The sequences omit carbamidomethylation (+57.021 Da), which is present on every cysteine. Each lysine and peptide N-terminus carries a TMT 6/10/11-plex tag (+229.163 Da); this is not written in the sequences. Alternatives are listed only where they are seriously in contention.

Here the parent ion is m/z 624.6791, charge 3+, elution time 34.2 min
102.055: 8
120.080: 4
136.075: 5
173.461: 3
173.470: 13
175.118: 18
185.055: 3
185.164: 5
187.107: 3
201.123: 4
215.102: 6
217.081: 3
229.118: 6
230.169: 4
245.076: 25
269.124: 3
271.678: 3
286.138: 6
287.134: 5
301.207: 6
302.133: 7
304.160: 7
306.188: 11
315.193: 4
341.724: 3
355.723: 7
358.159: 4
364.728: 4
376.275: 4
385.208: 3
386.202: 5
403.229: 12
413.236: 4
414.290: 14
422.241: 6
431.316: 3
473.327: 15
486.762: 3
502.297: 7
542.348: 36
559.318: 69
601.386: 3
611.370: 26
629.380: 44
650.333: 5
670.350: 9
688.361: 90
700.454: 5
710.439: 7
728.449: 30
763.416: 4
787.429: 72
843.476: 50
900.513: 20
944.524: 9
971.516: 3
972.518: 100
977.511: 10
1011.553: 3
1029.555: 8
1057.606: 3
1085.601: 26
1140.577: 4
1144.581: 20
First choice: ALQSVDELVEGVVER
Match probability: 99%
Not ruled out: n/a
Modified residues: only the fixed ones
Calculated monoisotopic mass: 1871.0203 Da
Precursor error: -2.6 ppm
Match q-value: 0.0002
Source protein: Arylsulfatase (CTHT_0047660, G0SAT2)
Residues: 339-353
Measured neutral mass: 1871.015 Da
Explained peaks: 175.118 = y1; 304.160 = y2; 403.229 = y3; 502.297 = y4; 559.318 = y5; 688.361 = y6; 787.429 = y7; 900.513 = y8; 1029.555 = y9; 1144.581 = y10; 301.207 = b1; 414.290 = b2; 542.348 = b3; 629.380 = b4; 728.449 = b5; 843.476 = b6; 972.518 = b7; 1085.601 = b8; 287.134 = y2-NH3; 386.202 = y3-NH3; 670.350 = y6-H2O; 1011.553 = y9-H2O; 611.370 = b4-H2O; 710.439 = b5-H2O; 601.386 = a4; 700.454 = a5; 944.524 = a7; 1057.606 = a8; 187.107 = internal SV; 201.123 = internal VE-CO; 215.102 = internal VD; 217.081 = internal DE-CO; 229.118 = internal VE; 245.076 = internal DE; 286.138 = internal VEG; 302.133 = internal SVD; 358.159 = internal DEL; 385.208 = internal VEGV; 102.055 = Imm-E; 230.169 = intact tag
Probably co-isolated: EYQIVDYFLPK (3+), giving 376.275 = y1; 473.327 = y2; 650.333 = b3; 763.416 = b4; 977.511 = b6; 1140.577 = b7

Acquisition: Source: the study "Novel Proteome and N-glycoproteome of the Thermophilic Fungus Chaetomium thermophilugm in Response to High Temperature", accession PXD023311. The biological material was derived from Thermochaetoides thermophila. Recorded for this sample: strain: CGMCC 3.17990; material: mycelium; medium: CCM medium; time: 3 days growth; temperature: 30, 50 and 55 °C mixed in one TMT set; fraction: 9. Protease for the digest: trypsin. Which instrument and fragmentation? Q Exactive Plus and HCD.